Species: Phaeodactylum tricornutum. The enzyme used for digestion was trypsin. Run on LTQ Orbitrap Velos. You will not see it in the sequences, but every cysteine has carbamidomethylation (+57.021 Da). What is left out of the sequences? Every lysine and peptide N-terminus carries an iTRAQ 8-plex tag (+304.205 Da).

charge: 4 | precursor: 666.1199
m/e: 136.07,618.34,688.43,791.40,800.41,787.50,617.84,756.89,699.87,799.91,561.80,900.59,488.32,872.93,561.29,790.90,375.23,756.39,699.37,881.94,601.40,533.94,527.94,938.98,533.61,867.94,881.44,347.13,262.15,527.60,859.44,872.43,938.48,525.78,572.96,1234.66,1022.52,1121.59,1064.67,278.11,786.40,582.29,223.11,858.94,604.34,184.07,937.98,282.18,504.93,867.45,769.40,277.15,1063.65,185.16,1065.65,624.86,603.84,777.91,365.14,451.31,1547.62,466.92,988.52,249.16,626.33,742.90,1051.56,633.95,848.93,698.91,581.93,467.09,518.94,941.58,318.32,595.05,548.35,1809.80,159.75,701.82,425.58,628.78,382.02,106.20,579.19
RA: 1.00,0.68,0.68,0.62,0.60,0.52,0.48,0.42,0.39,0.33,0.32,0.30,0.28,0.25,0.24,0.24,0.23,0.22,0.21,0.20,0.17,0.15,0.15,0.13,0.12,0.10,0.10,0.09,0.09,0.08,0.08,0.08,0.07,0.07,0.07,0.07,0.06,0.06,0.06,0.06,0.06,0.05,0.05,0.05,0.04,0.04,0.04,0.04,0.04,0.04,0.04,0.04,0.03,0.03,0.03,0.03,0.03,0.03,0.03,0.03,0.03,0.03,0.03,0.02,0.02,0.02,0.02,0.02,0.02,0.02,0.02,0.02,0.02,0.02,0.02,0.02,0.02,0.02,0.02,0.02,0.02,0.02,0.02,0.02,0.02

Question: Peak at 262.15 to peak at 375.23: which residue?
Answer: The separation is 113.08, consistent with leucine or isoleucine (L/I) at residue mass 113.08.

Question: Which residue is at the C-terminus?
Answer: Residue: arginine (R).

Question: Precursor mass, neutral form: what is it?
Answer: 2660.450 Da, the result of (m/z minus 1.00728) times 4.

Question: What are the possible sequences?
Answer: RFPETDAIYNSYLVSLLISR
Posterior probability: 99%

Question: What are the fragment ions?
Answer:
- imm(Y), 136.07
- IY-CO internal, 249.16
- y2, 262.15
- IY internal, 277.15
- YN internal, 278.11
- YNS-H2O internal, 347.13
- YNS internal, 365.14
- y3, 375.23
- y4, 488.32
- b6²⁺, 525.78
- b7²⁺, 561.29
- b7²⁺ isotope, 561.80
- y5, 601.40
- b8²⁺, 617.84
- b8²⁺ isotope, 618.34
- y6, 688.43
- b9²⁺, 699.37
- b10²⁺, 756.39
- y7, 787.50
- b11-H2O²⁺, 790.90
- b11-NH3²⁺, 791.40
- b11²⁺, 799.91
- b11²⁺ isotope, 800.41
- b12-H2O²⁺, 872.43
- b12-NH3²⁺, 872.93
- b12²⁺, 881.44
- b12²⁺ isotope, 881.94
- y8, 900.59
- b13²⁺, 937.98
- b13²⁺ isotope, 938.48
- b13²⁺ 2nd isotope, 938.98
- b15-NH3²⁺, 1022.52
- y9, 1063.65
- b7, 1121.59
- b8, 1234.66

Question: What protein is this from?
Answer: Small ribosomal subunit protein uS7c (rps7, A0T0K5), residues 10 to 29.

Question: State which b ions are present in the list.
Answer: b6, b7, b8, b9, b10, b11, b12 and b13.